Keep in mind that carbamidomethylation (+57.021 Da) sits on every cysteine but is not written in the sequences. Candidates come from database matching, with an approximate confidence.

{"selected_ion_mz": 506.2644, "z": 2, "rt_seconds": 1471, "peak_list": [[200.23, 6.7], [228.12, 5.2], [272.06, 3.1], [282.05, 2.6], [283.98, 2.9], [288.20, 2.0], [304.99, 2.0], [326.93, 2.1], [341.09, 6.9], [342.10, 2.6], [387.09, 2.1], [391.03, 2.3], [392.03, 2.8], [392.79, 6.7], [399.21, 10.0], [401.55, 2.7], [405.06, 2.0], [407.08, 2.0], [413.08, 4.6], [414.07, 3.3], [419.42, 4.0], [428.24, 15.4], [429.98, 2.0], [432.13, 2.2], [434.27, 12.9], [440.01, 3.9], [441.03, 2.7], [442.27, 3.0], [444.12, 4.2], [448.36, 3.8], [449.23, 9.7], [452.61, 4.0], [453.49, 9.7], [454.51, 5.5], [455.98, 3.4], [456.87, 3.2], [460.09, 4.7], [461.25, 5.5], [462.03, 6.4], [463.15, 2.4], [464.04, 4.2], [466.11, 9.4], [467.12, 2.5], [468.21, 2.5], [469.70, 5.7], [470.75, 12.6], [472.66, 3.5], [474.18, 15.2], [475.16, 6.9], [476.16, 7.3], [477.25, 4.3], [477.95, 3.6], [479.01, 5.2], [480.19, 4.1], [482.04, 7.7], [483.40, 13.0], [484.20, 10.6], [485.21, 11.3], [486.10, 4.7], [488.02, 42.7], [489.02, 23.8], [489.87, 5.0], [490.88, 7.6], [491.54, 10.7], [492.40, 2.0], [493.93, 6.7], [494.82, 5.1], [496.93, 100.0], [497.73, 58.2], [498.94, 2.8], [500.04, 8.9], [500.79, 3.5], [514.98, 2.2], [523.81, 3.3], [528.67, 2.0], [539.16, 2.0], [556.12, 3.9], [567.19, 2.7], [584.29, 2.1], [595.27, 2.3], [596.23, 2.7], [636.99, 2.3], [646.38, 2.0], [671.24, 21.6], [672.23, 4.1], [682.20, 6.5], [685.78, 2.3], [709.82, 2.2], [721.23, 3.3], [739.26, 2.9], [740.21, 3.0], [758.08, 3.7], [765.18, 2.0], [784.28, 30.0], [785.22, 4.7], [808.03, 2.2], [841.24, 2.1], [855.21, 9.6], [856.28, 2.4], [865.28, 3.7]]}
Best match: NLIDQHSGK - confident, 99%
Mods: none | Chemical formula: C42H70N14O15 | Intensity explained: 29% | Cleavages seen: 6 of 8 | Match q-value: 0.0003 | Protein's organism: Escherichia coli | Measured neutral mass: 1010.514 Da
Labelled peaks: b2 228.12, b3 341.09, y4 428.24, y8^2+ 449.23, parent-H2O^2+ 496.93, y5-NH3 539.16, b5-NH3 567.19, b5 584.29, y6 671.24, y6 M+1 672.23, b6 721.23, y7 784.28, y7 M+1 785.22, b8 865.28

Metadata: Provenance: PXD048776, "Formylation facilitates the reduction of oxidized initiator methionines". The sample under study is from Escherichia coli. Experimental condition: method: C18 nanoLC, Orbitrap Fusion Lumos, positive mode, DDA CID. The proteins had been digested by trypsin. The data were collected using CID fragmentation. Expect fragment mass errors of up to 0.5 m/z.